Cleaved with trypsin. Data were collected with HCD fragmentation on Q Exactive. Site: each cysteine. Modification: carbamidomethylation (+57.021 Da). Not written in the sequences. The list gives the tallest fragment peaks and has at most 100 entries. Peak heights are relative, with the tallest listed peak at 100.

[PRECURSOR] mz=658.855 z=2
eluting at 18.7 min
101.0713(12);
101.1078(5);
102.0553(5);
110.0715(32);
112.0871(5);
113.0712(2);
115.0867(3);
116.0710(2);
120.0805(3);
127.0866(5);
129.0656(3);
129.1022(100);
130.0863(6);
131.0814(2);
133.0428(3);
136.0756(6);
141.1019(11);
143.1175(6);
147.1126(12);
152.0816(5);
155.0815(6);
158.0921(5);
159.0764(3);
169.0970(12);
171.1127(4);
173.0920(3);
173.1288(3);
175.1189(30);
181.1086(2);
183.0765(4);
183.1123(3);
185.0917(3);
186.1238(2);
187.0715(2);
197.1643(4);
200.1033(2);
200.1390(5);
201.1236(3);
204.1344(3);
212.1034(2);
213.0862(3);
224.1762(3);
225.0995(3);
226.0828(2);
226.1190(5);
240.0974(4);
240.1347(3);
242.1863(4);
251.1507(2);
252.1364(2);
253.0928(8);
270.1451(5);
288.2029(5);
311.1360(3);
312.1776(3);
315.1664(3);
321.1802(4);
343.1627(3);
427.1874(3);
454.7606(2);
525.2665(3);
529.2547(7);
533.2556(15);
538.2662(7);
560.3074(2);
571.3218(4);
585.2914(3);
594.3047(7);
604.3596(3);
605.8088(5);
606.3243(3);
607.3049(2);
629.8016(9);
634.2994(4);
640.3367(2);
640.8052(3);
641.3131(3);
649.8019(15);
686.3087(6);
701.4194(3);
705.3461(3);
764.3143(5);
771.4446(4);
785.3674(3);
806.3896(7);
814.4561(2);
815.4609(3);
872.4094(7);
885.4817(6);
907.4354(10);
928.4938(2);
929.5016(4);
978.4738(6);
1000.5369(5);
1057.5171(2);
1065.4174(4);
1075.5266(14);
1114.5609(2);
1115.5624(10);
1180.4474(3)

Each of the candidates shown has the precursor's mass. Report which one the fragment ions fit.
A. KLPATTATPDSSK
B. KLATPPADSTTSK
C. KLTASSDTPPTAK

Best fit: A

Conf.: 99%
Identified fragments: {"129.10": "y1-H2O", "533.26": "y5", "1075.53": "y11", "147.11": "y1", "907.44": "y9", "538.27": "y11^2", "806.39": "y8", "130.09": "y1-NH3", "978.47": "y10", "101.11": "a1", "242.19": "b2", "634.30": "y6", "321.18": "y3", "705.35": "y7", "224.18": "b2-H2O", "1057.52": "y11-H2O"}